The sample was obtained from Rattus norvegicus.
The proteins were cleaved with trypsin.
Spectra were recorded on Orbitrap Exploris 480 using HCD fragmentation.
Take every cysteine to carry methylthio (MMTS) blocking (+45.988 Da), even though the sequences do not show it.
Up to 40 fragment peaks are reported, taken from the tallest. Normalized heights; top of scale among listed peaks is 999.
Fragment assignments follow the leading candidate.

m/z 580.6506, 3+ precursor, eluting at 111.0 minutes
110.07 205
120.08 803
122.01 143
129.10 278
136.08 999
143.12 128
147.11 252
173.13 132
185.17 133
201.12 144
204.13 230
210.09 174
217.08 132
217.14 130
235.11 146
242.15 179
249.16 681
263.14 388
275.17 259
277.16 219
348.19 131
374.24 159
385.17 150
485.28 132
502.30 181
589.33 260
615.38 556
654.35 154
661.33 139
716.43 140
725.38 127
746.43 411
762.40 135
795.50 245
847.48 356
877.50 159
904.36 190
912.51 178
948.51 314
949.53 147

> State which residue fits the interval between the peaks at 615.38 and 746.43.
With a residue mass of 131.04, methionine (M) matches the gap of 131.05.

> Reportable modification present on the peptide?
The answer is no.

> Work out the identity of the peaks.
y(1) +K (147.11), y(2) +G (204.13), y(3) +A (275.17), y(4) +V (374.24), y(5) +Q (502.30), y(6) +L (615.38), y(7) +M (746.43), y(8) +T (847.48), y(9) +T (948.51), b(2) +LY (277.16), y(1)-H2O (129.10), y(5)-NH3 (485.28), a(2) (249.16), int. SE (217.08), int. LQ (242.15), Y immonium (136.08)

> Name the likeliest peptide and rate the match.
LYSESVLTTMLQVAGK
Probability: 0.99

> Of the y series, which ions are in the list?
y1, y2, y3, y4, y5, y6, y7, y8 and y9.

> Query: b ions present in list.
b2.

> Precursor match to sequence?
The calculated m/z is 580.6465, so the error is +7.1 ppm.